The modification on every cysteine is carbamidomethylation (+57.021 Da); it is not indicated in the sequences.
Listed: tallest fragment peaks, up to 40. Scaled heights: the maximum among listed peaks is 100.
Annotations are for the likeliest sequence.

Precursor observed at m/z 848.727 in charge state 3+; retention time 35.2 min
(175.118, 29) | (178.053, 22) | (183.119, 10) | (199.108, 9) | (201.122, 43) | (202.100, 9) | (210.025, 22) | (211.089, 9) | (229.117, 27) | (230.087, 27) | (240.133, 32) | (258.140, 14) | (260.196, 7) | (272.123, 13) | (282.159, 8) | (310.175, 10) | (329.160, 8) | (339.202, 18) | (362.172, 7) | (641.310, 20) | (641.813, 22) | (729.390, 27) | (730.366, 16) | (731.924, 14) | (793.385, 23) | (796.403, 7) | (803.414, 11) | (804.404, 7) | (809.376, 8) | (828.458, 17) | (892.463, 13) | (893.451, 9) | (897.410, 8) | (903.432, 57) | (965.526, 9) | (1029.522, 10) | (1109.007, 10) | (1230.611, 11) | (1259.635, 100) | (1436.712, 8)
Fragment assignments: 175.118 (y(1) +R) | 793.385 (y(6)) | 892.463 (y(7) +V) | 1029.522 (y(8) +H) | 1109.007 (y(19)^2) | 229.117 (b(2) +EV) | 809.376 (b(8)) | 729.390 (y(6)-64) | 828.458 (y(7)-64) | 310.175 (b(3)-18) | 201.122 (a(2)) | 362.172 (internal-TM(+15.99)L)
Top candidate: EVVAGSHELGQ(+0.98)DYEHVTM(+15.99)LQER, 65%; or EVVAGSHELGQDYEHVTM(+15.99)LQER at M+1, 20%; or none of these, 15%
Protein's organism: Mus musculus | Neutral mass: 2543.159 Da

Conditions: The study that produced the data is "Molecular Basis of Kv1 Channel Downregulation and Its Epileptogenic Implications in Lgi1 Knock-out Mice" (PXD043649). organism=Mus musculus. Experimental condition: extract: anti-Kv1.2 immunoprecipitate (CHAPS-solubilised). Digest: trypsin. Instrument | Q Exactive.